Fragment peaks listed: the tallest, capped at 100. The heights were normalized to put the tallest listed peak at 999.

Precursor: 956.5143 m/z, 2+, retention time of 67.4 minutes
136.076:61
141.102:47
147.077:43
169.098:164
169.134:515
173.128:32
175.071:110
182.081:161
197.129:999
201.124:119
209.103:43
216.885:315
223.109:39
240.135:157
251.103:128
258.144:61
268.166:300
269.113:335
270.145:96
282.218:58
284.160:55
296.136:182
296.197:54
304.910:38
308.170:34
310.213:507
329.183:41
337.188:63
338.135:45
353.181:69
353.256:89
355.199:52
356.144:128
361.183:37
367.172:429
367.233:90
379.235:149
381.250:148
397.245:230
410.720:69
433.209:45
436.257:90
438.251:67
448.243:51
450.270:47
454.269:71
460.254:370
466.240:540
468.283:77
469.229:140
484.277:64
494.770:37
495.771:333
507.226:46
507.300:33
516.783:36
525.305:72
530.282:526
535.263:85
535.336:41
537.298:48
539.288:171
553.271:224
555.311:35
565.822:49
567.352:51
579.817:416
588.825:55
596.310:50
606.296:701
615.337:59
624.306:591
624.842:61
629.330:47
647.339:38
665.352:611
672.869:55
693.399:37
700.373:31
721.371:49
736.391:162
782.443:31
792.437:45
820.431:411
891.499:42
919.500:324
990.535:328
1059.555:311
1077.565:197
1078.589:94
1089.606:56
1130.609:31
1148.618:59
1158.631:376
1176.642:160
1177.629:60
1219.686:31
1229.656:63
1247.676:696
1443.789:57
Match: SAHAVSAPVVASVAPVISSY
Posterior probability: 99%
Alternatives: -
Mods: none
Explained intensity: 84%
Bond coverage: 17 of 19
Precursor neutral mass: 1911.014 Da
Interpreted peaks: immonium Y (136.08) | internal-AP-CO (141.10) | internal-SS-CO (147.08) | internal-AP (169.10) | internal-PV-CO (169.13) | internal-IS-CO (173.13) | internal-SS (175.07) | y1 (182.08) | internal-PV (197.13) | internal-IS (201.12) | internal-AH (209.10) | internal-AVS-H2O (240.14) | y2-H2O (251.10) | internal-AVS (258.14) | internal-APV (268.17) | y2 (269.11) | b3 (296.14) | internal-PVV (296.20) | internal-HAV (308.17) | internal-PVI (310.21) | internal-AVSA (329.18) | y3-H2O (338.14) | internal-VSAP (355.20) | y3 (356.14) | b4 (367.17) | internal-APVV (367.23) | internal-APVI (381.25) | internal-PVIS (397.25) | internal-PVVAS (454.27) | b10++ (460.25) | b5 (466.24) | y4 (469.23) | internal-PVISS (484.28) | b11++ (495.77) | b12-H2O++ (530.28) | b6-H2O (535.26) | b12++ (539.29) | b6 (553.27) | b13-H2O++ (579.82) | b13++ (588.83) | b7-H2O (606.30) | b14-H2O++ (615.34) | b7 (624.31) | y6-H2O (647.34) | y6 (665.35) | b15++ (672.87) | b8 (721.37) | y7 (736.39) | a9 (792.44) | b9 (820.43) | b10 (919.50) | b11 (990.54) | b12-H2O (1059.56) | b12 (1077.57) | b13-H2O (1158.63) | b13 (1176.64) | a14 (1219.69) | b14-H2O (1229.66) | b14 (1247.68) | b16 (1443.79)

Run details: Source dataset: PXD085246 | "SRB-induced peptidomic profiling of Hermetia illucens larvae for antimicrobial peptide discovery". Taxon: Hermetia illucens. Experimental condition: material: whole larvae; time: fifth-instar larvae, 24 h after challenge; treatment: untreated control; extract: 8 M urea lysate, ultrafiltration filtrate (peptides). Which protease was used? None; the peptides were measured undigested. Peptides were fragmented with HCD and the spectra were recorded on Q Exactive HF-X.